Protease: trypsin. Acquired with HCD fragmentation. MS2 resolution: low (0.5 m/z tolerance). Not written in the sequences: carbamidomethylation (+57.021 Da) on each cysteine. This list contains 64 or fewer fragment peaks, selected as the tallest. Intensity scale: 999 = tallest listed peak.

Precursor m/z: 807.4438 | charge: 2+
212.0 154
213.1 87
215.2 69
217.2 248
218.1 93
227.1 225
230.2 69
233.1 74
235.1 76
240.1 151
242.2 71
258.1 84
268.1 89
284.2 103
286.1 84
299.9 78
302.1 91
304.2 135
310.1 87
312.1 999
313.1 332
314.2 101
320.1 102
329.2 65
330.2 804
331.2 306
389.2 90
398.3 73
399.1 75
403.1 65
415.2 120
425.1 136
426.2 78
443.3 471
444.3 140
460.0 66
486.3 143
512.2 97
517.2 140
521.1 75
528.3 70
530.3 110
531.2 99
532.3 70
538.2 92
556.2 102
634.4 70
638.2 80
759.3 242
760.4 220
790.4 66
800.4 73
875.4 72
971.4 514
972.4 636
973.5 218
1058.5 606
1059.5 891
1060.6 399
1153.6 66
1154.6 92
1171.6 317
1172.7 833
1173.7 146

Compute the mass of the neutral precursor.
The expression (m/z − 1.00728) × 2 evaluates to 1612.873 Da.

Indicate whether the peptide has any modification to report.
Modifications to report: none.

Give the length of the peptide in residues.
A total of 14 residues.

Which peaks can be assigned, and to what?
[(217.2, "b2"), (302.1, "a3"), (312.1, "b3-H2O"), (330.2, "b3"), (389.2, "y3"), (415.2, "a4"), (425.1, "b4-H2O"), (443.3, "b4"), (444.3, "b4+i"), (486.3, "y8(2+)"), (517.2, "y4"), (528.3, "a5"), (538.2, "b5-H2O"), (556.2, "b5"), (759.3, "y6"), (971.4, "y8"), (1058.5, "y9"), (1153.6, "y10-H2O"), (1154.6, "y10-NH3"), (1171.6, "y10")]

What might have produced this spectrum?
DTIILSPDLEQTIR - high